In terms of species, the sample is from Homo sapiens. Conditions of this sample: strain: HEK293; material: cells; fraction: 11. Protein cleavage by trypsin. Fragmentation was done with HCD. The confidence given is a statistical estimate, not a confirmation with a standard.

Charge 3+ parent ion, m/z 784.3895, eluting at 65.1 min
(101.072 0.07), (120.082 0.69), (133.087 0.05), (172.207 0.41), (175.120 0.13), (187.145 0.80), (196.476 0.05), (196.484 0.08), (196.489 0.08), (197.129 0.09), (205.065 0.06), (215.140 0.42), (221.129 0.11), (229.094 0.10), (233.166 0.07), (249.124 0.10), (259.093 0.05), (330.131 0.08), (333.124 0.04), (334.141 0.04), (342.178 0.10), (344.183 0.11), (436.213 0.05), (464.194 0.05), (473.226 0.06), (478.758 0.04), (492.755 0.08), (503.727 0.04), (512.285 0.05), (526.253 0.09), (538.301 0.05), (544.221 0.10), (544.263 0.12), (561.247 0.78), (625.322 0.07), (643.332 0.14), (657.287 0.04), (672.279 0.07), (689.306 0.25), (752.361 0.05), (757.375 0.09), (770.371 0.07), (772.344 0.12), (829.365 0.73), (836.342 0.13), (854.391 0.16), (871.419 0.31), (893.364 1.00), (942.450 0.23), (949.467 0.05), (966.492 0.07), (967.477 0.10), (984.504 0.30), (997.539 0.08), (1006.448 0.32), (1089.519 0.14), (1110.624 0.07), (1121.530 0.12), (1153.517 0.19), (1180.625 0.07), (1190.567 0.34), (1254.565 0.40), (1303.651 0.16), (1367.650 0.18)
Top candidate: TLEEAVNNIITFLGM[Oxidation]QPC[Carbamidomethyl]ER
Certainty: high, 99%
Mods: oxidation on M15 and carbamidomethylation on C18
Chemical formula: C100H163N27O34S2
Precursor error: +7.2 ppm
Intensity explained: 86%
Protein match: Coatomer subunit gamma-2 (COPG2, Q9UBF2)
Residues: 793-812
Observed mass: 2350.147 Da
Order not shown by the fragments: T1-L2, C18-E19
Ions assigned:
(101.072 0.07) (imm(Q)), (120.082 0.69) (imm(F)), (133.087 0.05) (unassigned), (172.207 0.41) (unassigned), (175.120 0.13) (y1), (187.145 0.80) (a2), (196.476 0.05) (unassigned), (196.484 0.08) (unassigned), (196.489 0.08) (unassigned), (197.129 0.09) (b2-18), (205.065 0.06) (int GM[Oxidation]), (215.140 0.42) (b2), (221.129 0.11) (int TF-28), (229.094 0.10) (int NN), (233.166 0.07) (unassigned), (249.124 0.10) (int TF), (259.093 0.05) (int EE), (330.131 0.08) (int EEA), (333.124 0.04) (int GM[Oxidation]Q), (334.141 0.04) (unassigned), (342.178 0.10) (int NNI), (344.183 0.11) (b3), (436.213 0.05) (unassigned), (464.194 0.05) (y3), (473.226 0.06) (b4), (478.758 0.04) (unassigned), (492.755 0.08) (unassigned), (503.727 0.04) (y8^2), (512.285 0.05) (unassigned), (526.253 0.09) (b5-18), (538.301 0.05) (unassigned), (544.221 0.10) (y4-17), (544.263 0.12) (b5), (561.247 0.78) (y4), (625.322 0.07) (b6-18), (643.332 0.14) (b6), (657.287 0.04) (unassigned), (672.279 0.07) (y5-17), (689.306 0.25) (y5), (752.361 0.05) (unassigned), (757.375 0.09) (b7), (770.371 0.07) (unassigned), (772.344 0.12) (y6-64), (829.365 0.73) (y7-64), (836.342 0.13) (y6), (854.391 0.16) (b8-17), (871.419 0.31) (b8), (893.364 1.00) (y7), (942.450 0.23) (y8-64), (949.467 0.05) (unassigned), (966.492 0.07) (b9-18), (967.477 0.10) (b9-17), (984.504 0.30) (b9), (997.539 0.08) (unassigned), (1006.448 0.32) (y8), (1089.519 0.14) (y9-64), (1110.624 0.07) (unassigned), (1121.530 0.12) (unassigned), (1153.517 0.19) (y9), (1180.625 0.07) (b11-18), (1190.567 0.34) (y10-64), (1254.565 0.40) (y10), (1303.651 0.16) (y11-64), (1367.650 0.18) (y11)